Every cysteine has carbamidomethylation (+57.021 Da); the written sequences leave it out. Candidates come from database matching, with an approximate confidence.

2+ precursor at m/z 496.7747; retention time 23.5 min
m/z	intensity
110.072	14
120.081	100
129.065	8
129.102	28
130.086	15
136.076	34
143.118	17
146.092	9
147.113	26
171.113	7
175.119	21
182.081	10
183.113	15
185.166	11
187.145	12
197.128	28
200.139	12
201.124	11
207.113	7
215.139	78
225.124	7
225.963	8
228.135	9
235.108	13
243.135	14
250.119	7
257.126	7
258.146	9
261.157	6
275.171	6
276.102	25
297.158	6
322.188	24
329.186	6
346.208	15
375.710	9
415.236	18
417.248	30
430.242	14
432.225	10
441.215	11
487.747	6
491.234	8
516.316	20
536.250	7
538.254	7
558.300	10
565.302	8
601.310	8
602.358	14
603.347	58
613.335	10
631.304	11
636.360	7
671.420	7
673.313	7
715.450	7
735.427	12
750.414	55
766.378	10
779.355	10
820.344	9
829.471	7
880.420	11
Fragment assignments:
147.113	y1 +K
275.171	y2 +Q
346.208	y3 +A
417.248	y4 +A
516.316	y5 +V
603.347	y6 +S
750.414	y7 +F
375.710	y7++
243.135	b2 +EI
129.102	y1-H2O
130.086	y1-NH3
258.146	y2-NH3
329.186	y3-NH3
225.124	b2-H2O
558.300	b5-H2O
215.139	a2
143.118	internal-VA-CO
171.113	internal-VA
207.113	internal-FS-CO
235.108	internal-FS
120.081	immonium F
Best hit: EIFSVAAQK
Probability correct: 0.99
Modified residues: none
Chemical formula: C45H73N11O14
Calculated monoisotopic mass: 991.5338 Da
Precursor error: +1.0 ppm
Bonds covered: 7 of 8
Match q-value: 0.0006
Residues whose order the peaks leave open: E1-I2

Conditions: Sample from Scophthalmus maximus. Sample details: material: liver lipid droplets; time: 48 hours post-injection; treatment: PBS injection (control). Cleavage enzyme: trypsin. Instrument: Q Exactive HF; fragmentation: HCD.